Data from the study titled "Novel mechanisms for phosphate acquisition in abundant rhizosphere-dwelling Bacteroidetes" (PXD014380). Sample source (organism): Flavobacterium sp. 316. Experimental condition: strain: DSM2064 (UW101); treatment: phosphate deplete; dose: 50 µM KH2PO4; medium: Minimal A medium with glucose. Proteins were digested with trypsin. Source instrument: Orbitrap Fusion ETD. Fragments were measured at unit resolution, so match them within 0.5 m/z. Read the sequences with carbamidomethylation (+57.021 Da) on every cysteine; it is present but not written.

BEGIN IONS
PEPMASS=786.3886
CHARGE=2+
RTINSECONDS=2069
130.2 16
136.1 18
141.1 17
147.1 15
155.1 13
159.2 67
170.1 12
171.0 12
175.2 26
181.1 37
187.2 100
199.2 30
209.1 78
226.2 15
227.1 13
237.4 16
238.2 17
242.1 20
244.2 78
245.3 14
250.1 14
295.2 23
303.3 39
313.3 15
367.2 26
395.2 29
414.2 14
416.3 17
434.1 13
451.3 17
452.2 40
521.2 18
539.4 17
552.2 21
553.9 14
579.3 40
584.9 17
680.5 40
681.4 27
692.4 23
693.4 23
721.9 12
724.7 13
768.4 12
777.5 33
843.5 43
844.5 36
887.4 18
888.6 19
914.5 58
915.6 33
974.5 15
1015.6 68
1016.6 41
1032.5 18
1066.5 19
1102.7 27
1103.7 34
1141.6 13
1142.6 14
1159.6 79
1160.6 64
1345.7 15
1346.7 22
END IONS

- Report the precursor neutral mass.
  1570.763 Da, i.e. (m/z − 1.00728) × 2.

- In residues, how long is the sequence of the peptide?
  Number of residues: 14.

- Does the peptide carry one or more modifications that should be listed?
  Nope.

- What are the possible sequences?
  EPGEGSTAYTYIRK
Assignment confidence: 99%

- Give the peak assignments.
  Y immonium (136.1), y1 (147.1), a2 (199.2), b2-H2O (209.1), b2 (227.1), y2 (303.3), b4-H2O (395.2), y3 (416.3), b5-H2O (452.2), b6-H2O (539.4), y4 (579.3), y5 (680.5), y13²⁺ (721.9), prec-H2O²⁺ (777.5), y6 (843.5), y7 (914.5), y7+i (915.6), y8 (1015.6), y8+i (1016.6), y9 (1102.7), y10-H2O (1141.6), y10-NH3 (1142.6), y10 (1159.6), y10+i (1160.6), y12 (1345.7)

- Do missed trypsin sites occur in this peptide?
  Yes, 1; the enzyme did not cut after R13.

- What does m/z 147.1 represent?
  mz=147.1; ion=y1; description=the last residue (K), charge 1+

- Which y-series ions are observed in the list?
  y1, y2, y3, y4, y5, y6, y7, y8, y9, y10, y12 and y13.